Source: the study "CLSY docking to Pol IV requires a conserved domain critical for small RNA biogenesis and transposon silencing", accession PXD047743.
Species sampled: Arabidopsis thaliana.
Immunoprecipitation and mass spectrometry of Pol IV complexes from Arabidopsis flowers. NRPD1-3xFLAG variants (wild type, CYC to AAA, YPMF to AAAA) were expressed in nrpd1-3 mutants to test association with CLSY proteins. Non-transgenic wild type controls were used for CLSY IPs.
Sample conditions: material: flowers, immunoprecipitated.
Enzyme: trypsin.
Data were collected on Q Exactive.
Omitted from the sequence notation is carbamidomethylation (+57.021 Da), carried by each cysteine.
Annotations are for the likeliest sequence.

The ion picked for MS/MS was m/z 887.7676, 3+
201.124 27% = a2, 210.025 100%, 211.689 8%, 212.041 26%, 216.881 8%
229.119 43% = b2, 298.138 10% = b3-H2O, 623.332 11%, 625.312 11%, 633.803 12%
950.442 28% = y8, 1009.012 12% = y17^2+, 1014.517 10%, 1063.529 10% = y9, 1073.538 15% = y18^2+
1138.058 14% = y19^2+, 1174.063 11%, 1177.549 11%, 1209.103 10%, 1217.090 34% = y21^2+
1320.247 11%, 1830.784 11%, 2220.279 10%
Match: VESAEEQVKELNQNLNSSEEEKK - 90%
Molecular formula: C109H181N31O46
Calculated mass: 2660.2777 Da
Matched intensity: 43%
Bonds covered: 6 of 22
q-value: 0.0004
Measured neutral mass: 2660.281 Da
Residues whose order the peaks leave open: V1-E2, S3-A4, Q7-N14, N16-K23